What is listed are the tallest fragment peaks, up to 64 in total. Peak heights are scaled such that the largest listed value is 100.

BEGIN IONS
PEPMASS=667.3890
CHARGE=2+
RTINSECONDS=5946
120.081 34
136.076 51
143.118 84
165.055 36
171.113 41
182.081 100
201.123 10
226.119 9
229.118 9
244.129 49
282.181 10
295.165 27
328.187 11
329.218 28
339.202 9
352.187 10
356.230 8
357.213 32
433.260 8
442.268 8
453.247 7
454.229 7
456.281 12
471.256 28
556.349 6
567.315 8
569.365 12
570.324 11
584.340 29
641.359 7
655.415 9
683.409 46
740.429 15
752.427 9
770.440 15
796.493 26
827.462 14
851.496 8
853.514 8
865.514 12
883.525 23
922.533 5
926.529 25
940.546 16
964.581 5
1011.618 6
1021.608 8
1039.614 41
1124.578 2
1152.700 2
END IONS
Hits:
#1 LNKDIVISVGIY: very high
Molecular formula: C62H104N14O18
Calculated mass: 1332.7653 Da
Share of listed intensity explained: 74%
Backbone bonds with an ion: 9 of 11
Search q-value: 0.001
Protein: X-ray repair cross-complementing protein 6 (XRCC6, P12956)
Position in protein: 263-274
Protein's organism: Homo sapiens
Observed mass: 1332.763 Da
Ions assigned: y1 = 182.081, y2 = 295.165, y3 = 352.187, b3 = 356.230, b4 = 471.256, b5 = 584.340, b6 = 683.409, b7 = 796.493, b8 = 883.525, b8++ = 442.268, b10 = 1039.614, b11 = 1152.700, b3-NH3 = 339.202, b4-H2O = 453.247, b4-NH3 = 454.229, b5-NH3 = 567.315, b8-H2O = 865.514, b8-H2O++ = 433.260, b9-H2O = 964.581, b10-H2O = 1021.608, a5 = 556.349, a6 = 655.415, a10 = 1011.618, int. GI-CO = 143.118, int. GI = 171.113, int. IS = 201.123, int. DI = 229.118, int. KD = 244.129, int. DIV = 328.187, int. KDI = 357.213, int. KDIV = 456.281, Imm-Y = 136.076

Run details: The biological material was derived from Homo sapiens. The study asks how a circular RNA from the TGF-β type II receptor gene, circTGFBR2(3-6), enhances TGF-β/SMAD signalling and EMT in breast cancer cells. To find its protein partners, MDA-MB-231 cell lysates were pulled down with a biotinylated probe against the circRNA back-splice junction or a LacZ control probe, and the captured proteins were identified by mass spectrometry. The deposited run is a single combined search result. Conditions of this sample: strain: MDA-MB-231; material: cell lysate; extract: RNA pull-down with biotinylated antisense probe, on-bead tryptic digest. Protease for the digest: trypsin. Measured on Orbitrap Exploris 480 (HCD).